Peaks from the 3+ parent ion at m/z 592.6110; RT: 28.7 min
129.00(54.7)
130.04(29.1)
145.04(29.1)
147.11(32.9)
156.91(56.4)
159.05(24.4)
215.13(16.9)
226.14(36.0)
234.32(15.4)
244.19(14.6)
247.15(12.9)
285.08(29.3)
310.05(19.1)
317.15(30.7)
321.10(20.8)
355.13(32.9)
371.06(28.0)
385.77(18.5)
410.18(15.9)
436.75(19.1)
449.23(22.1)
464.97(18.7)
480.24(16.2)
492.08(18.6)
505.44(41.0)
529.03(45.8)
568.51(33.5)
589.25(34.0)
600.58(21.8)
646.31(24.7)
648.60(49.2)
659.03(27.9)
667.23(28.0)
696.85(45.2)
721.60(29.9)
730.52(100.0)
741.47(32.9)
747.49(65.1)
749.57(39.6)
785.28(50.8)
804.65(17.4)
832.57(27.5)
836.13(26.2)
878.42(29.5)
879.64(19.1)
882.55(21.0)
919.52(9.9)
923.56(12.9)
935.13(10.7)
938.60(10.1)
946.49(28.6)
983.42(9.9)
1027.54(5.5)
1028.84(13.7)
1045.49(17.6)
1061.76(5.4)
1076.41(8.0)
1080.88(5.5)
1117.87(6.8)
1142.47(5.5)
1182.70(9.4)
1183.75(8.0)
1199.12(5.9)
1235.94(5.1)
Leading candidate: SGGDPKENIENWQSSK
Assignment confidence: confident, 99%
Formula: C74H114N22O29 | Calculated mass: 1774.8122 Da | Precursor error: -0.6 ppm | Explained intensity: 28% | Cleavages seen: 8 of 15 | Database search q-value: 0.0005 | Protein: Pre-mRNA cleavage complex 2 protein Pcf11 (Pcf11, G3X9Z4) | Residues: 578-593 | Measured neutral mass: 1774.811 Da | Order not shown by the fragments: S1-G2, G3-D4, P5-N8, N11-W12
Matched peaks: 730.52 [y12^2], 785.28 [b8], 505.44 [b10-H2O^2], 147.11 [y1], 317.15 [b4], 721.60 [y12-H2O^2], 878.42 [y7], 145.04 [b2], 836.13 [y15-H2O^2], 159.05 [Imm-W], 449.23 [y4], 321.10 [y3], 1027.54 [b10]

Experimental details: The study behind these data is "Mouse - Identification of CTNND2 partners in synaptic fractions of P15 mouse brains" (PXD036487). The sample material stems from Mus musculus. Brain subcellular fractionation gave CHAPS-solubilised synaptic membranes; co-IP used anti-CTNND2 or IgG cross-linked to protein G magnetic beads; on-bead trypsin/LysC digestion; C18 StageTip desalting; LC-MS/MS on an Orbitrap Fusion. Sample details: strain: Swiss; material: brain synaptic membrane fraction; time: postnatal day 15. Digestion protease: trypsin. Fragmentation: HCD; instrument: Orbitrap Fusion. Low-resolution MS/MS; allow 0.5 m/z on fragment masses.